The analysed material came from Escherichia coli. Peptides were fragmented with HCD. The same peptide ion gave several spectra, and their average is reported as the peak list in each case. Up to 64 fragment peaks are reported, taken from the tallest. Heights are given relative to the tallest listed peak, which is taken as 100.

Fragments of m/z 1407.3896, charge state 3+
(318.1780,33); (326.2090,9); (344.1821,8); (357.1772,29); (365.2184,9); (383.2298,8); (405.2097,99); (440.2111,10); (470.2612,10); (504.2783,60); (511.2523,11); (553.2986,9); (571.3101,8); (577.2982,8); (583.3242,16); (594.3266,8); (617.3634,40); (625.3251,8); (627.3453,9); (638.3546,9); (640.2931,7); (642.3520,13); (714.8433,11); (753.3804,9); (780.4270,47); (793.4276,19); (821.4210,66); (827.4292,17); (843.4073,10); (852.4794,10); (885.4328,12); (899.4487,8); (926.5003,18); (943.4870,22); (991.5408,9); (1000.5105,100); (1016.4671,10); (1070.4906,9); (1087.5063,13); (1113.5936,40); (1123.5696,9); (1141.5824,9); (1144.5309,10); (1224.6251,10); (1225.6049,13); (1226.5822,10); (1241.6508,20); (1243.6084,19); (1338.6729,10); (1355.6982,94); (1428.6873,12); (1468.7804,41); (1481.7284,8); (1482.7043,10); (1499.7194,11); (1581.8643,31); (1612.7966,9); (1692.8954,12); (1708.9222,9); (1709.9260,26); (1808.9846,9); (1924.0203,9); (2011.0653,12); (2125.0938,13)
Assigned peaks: 318.1780 y4, 344.1821 internal-ELT, 357.1772 b3, 405.2097 y5, 470.2612 b4, 504.2783 y6, 553.2986 b5-H2O, 571.3101 b5, 617.3634 y7, 625.3251 b6-NH3, 642.3520 b6, 753.3804 b7-NH3, 780.4270 y8, 885.4328 b8, 943.4870 y9, 1000.5105 y10, 1016.4671 b9, 1070.4906 b10-NH3, 1087.5063 b10, 1113.5936 y11, 1144.5309 b11, 1224.6251 y12-NH3, 1226.5822 b12-NH3, 1241.6508 y12, 1243.6084 b12, 1338.6729 y13-NH3, 1355.6982 y13, 1428.6873 b14, 1468.7804 y14, 1482.7043 b15-NH3, 1499.7194 b15, 1581.8643 y15, 1612.7966 b16, 1692.8954 y16-NH3, 1709.9260 y16, 1808.9846 y17, 1924.0203 y18, 2011.0653 y19, 2125.0938 y20
Assignment: INELTAQDMAGVNAAILEQLNSDVQLINQLGYYIVSGGGK
Conf.: near certain
Next best: none
Modified residues: none | Theoretical neutral mass: 4219.1471 Da | Bonds covered: 29 of 39